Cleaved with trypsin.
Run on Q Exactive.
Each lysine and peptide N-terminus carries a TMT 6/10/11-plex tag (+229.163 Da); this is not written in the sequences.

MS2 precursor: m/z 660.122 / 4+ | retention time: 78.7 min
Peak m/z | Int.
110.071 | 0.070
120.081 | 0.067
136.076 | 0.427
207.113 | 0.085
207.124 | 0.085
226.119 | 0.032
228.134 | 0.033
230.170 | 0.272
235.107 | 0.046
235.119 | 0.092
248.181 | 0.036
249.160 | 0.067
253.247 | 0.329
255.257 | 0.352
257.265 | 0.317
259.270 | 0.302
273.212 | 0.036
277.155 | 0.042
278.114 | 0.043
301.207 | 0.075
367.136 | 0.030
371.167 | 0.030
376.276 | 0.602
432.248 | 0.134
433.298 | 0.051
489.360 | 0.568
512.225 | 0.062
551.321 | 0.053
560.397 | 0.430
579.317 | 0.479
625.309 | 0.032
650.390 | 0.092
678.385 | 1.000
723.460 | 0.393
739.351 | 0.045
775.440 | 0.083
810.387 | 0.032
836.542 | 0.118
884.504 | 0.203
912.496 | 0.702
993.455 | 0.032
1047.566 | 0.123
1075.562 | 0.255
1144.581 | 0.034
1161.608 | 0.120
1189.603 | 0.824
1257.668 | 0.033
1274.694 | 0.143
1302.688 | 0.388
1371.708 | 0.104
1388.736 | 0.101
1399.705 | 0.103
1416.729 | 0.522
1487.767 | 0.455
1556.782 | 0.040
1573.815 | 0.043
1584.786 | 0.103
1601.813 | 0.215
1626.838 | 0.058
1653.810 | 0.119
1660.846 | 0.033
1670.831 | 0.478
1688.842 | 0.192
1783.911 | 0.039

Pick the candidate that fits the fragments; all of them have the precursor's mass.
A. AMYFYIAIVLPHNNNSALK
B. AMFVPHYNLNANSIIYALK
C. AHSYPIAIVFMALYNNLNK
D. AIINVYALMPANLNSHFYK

AMFVPHYNLNANSIIYALK, candidate B. In terms of matched b and y ions, the counts are 5 for A, 18 for B, 2 for C and 2 for D.

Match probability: 0.99
Fragment annotation:
mz,ion
376.276,y1+
489.360,y2+
560.397,y3+
723.460,y4+
836.542,y5+
301.207,b1+
432.248,b2+
579.317,b3+
678.385,b4+
775.440,b5+
912.496,b6+
1075.562,b7+
1189.603,b8+
1302.688,b9+
1416.729,b10+
1487.767,b11+
1601.813,b12+
1688.842,b13+
1399.705,b10-NH3+
1584.786,b12-NH3+
1670.831,b13-H2O+
1783.911,b14-H2O+
273.212,a1+
551.321,a3+
650.390,a4+
884.504,a6+
1047.566,a7+
1161.608,a8+
1274.694,a9+
1388.736,a10+
1573.815,a12+
1660.846,a13+
207.113,internal YA-CO
207.124,internal PH-CO
228.134,internal NL
235.107,internal YA
235.119,internal PH
249.160,internal IY-CO
277.155,internal IY
278.114,internal YN
512.225,internal PHYN
625.309,internal PHYNL
739.351,internal PHYNLN
110.071,H immonium
120.081,F immonium
136.076,Y immonium
230.170,cleaved tag